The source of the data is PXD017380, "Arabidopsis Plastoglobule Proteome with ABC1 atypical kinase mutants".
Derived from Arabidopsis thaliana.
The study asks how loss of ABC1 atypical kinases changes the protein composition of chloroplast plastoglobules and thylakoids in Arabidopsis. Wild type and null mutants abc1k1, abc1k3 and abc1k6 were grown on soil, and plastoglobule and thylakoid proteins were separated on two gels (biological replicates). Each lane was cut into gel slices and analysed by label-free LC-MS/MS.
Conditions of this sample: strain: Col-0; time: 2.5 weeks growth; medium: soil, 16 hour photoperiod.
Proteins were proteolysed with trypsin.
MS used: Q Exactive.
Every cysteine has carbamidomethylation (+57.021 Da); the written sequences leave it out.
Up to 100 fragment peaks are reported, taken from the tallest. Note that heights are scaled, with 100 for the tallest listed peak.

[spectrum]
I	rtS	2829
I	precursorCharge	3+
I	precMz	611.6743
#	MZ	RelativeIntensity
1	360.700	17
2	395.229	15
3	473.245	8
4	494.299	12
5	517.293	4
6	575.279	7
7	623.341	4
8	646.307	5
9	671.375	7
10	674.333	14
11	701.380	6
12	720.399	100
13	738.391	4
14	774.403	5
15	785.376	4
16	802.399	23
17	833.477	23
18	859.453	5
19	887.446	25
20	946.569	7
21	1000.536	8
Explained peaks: y(6) (701.380), y(9) (1000.536), b(4) (395.229), b(7) (720.399), b(8) (833.477)
Best candidate: IPSPEPVLGNKEKEPAK
Confidence in the match: moderate, 70%
Observed mass: 1832.001 Da